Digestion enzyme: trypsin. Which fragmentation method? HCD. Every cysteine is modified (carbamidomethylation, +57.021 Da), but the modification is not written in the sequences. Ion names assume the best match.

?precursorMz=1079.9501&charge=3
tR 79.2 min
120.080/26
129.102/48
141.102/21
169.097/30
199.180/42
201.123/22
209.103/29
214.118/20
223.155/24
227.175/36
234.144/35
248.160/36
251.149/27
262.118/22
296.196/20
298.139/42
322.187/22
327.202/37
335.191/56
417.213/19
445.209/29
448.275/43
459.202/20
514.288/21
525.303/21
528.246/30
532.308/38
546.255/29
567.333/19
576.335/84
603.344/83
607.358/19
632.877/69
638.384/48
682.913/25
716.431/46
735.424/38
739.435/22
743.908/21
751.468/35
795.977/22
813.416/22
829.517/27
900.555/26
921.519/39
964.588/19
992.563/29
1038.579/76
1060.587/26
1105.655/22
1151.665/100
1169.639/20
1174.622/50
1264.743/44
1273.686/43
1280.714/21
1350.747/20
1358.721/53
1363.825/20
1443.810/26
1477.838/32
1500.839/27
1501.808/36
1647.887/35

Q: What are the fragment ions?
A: 120.080: F immonium; 129.102: y1-H2O; 199.180: a2; 201.123: y4-NH3++; 214.118: internal VN; 227.175: b2; 248.160: y2; 262.118: internal FGG; 327.202: internal LVN; 459.202: internal NCAI; 514.288: b5; 525.303: internal PKVEA; 532.308: y5; 567.333: b11-H2O++; 576.335: b11++; 603.344: y6; 632.877: b12++; 638.384: internal PKVEAI; 716.431: y7; 739.435: b7; 795.977: b15++; 829.517: y8; 900.555: y9; 1038.579: b10; 1060.587: y10; 1151.665: b11; 1169.639: b22++; 1174.622: y11; 1264.743: b12; 1273.686: y12; 1363.825: b13; 1443.810: y14; 1477.838: b14; 1500.839: y15; 1647.887: y16

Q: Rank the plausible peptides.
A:
* LLTADPKVEAILVNIFGGIVNCAIIANGITK (prob. 99%)

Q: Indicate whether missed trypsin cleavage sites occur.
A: The number of missed sites is 1: after K7.

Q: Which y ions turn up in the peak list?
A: y2, y5, y6, y7, y8, y9, y10, y11, y12, y14, y15 and y16.

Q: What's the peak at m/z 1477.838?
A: That's b14 at m/z 1477.838, in other words the first 14 residues (LLTADPKVEAILVN), charge 1+.

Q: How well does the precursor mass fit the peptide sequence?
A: Since the calculated m/z is 1079.9475, the error works out to +2.4 ppm.